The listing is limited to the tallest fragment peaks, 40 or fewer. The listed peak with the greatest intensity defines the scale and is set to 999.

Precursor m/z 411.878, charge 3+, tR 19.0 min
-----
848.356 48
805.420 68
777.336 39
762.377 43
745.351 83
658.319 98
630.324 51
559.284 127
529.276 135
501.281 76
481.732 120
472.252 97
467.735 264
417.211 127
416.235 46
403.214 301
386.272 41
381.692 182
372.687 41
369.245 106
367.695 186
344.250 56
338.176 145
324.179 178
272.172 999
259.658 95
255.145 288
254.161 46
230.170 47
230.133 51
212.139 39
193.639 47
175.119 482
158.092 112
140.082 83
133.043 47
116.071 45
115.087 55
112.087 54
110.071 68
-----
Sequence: (+229.16)-RC(+57.02)ESAEPR, probability 0.99
Elemental formula: C46[13C]4H85N16[15N]O17S
Backbone bonds with an ion: 6 of 7
Source protein: Pre-mRNA-processing factor 6 (PRPF6, O94906)
Protein's organism: Homo sapiens
Annotation: y1 = 175.119; y2 = 272.172; y4 = 472.252; y5 = 559.284; y7 = 848.356; b1 = 386.272; b1^2 = 193.639; b3^2 = 338.176; b4 = 762.377; b4^2 = 381.692; b5^2 = 417.211; b6^2 = 481.732; y1-17 = 158.092; y2-18 = 254.161; y2-17 = 255.145; b2-17 = 529.276; b3-17 = 658.319; b4-17 = 745.351; b4-18^2 = 372.687; R-17 immonium = 112.087; C(cam) immonium = 133.043; whole tag = 230.170

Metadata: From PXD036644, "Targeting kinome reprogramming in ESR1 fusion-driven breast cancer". The study covers Homo sapiens and Mus musculus. Conditions of this sample: material: patient-derived xenograft tumor; clinical group: ER-positive breast cancer; fraction: 05. Protease: trypsin. Acquired on LTQ Orbitrap with HCD.